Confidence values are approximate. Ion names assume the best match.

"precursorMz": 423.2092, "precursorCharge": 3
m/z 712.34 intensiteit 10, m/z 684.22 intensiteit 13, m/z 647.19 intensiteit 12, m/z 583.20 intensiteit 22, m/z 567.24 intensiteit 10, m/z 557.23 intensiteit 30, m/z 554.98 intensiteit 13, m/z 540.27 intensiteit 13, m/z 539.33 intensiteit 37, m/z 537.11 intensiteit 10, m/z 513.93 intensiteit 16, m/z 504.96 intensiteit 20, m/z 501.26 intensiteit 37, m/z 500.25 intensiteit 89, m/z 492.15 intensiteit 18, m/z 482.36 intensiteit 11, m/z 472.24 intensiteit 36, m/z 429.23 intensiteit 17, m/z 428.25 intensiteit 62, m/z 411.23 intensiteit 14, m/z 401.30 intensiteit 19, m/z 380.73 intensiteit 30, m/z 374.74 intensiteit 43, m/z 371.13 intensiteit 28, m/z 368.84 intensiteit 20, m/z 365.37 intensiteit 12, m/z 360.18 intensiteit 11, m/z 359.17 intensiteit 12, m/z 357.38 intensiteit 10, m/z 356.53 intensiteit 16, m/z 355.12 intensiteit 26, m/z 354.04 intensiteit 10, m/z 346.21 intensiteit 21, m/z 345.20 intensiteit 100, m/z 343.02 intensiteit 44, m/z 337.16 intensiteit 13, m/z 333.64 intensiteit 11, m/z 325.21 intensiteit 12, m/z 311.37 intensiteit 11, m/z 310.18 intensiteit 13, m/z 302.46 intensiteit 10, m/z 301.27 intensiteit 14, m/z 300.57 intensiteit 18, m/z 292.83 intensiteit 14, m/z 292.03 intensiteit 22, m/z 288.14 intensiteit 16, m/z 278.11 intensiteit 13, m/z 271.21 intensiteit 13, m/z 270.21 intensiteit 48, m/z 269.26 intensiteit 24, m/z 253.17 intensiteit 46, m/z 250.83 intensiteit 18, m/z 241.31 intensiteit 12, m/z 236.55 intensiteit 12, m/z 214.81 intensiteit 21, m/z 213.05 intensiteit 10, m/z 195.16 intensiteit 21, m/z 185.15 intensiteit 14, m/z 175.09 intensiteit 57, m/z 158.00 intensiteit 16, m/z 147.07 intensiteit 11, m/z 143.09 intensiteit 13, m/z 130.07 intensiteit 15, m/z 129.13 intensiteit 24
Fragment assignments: 175.09 y1, 250.83 b4(2+), 253.17 b2-17, 270.21 b2, 288.14 y2, 345.20 y3, 371.13 b3, 492.15 y4, 500.25 b4, 501.26 b4 isotope, 647.19 b5
Candidate: LRTEM[Oxidation]EM[Oxidation]GLR (prob. 0.99)
Mods: oxidation on M5 and oxidation on M7 | Calculated monoisotopic mass: 1266.6060 Da | Mass error: -0.2 ppm | Share of listed intensity explained: 33% | Backbone bonds with an ion: 8 of 9 | Source protein: Hexokinase-1 (Hk1, P05708) | Protein positions: 491-500 | Neutral mass: 1266.606 Da

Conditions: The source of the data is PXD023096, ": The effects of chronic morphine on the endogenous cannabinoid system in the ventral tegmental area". Species: Rattus norvegicus. Sample details: strain: Sprague Dawley; material: ventral tegmental area tissue; extract: RIPA lysate, SDS-PAGE in-gel trypsin digest. Instrument used: Orbitrap Fusion Lumos. Low-resolution MS/MS; allow 0.5 m/z on fragment masses.